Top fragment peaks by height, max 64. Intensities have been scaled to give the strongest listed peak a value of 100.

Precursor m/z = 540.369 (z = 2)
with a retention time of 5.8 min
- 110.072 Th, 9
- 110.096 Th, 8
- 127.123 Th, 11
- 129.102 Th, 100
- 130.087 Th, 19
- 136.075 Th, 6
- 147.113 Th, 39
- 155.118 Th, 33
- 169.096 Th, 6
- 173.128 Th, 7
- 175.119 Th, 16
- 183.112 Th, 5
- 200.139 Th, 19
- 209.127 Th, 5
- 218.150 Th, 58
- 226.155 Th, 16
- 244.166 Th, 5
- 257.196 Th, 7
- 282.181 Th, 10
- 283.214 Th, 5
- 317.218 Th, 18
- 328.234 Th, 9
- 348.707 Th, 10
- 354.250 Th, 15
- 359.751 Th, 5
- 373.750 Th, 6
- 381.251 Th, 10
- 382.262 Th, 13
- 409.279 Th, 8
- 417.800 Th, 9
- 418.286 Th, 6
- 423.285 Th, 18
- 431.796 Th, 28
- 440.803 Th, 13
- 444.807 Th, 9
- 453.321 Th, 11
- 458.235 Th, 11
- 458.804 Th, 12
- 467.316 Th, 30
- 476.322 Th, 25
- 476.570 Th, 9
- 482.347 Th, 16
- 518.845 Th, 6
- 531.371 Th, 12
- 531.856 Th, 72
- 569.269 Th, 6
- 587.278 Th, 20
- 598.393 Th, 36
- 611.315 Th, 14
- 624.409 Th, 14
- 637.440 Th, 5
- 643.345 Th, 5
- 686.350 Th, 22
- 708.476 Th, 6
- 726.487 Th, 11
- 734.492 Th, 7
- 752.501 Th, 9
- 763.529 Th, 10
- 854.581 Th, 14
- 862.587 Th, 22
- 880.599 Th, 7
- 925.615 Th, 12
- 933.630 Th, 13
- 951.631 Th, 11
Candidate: [Delta:H(2)C(2)]-KAKKPALVAK
Confidence in the match: weak
Observed mass: 1078.723 Da
Peak labels: 127.123 is a1 | 129.102 is y1-H2O | 130.087 is y1-NH3 | 147.113 is y1 | 155.118 is b1 | 169.096 is internal PA | 200.139 is y2-H2O | 209.127 is b2-NH3 | 218.150 is y2 | 226.155 is b2 | 257.196 is internal KK | 282.181 is internal PAL | 317.218 is y3 | 328.234 is internal AKK | 354.250 is b3 | 373.750 is b7-NH3^2 | 381.251 is internal PALV | 382.262 is b7^2 | 423.285 is b8-NH3^2 | 431.796 is b8^2 | 458.804 is b9-NH3^2 | 467.316 is b9^2 | 482.347 is b4 | 531.856 is parent-NH3^2 | 598.393 is y6 | 726.487 is y7 | 854.581 is y8 | 862.587 is b8 | 925.615 is y9 | 933.630 is b9

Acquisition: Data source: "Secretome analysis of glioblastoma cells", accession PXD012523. The sample was obtained from Homo sapiens. Experimental condition: strain: LN308 glioblastoma cell line; material: conditioned medium (secretome); medium: serum-free DMEM; extract: ethanol-precipitated proteins, tryptic digest. Proteins were proteolysed with trypsin. Fragmentation by HCD; spectra measured on Q Exactive.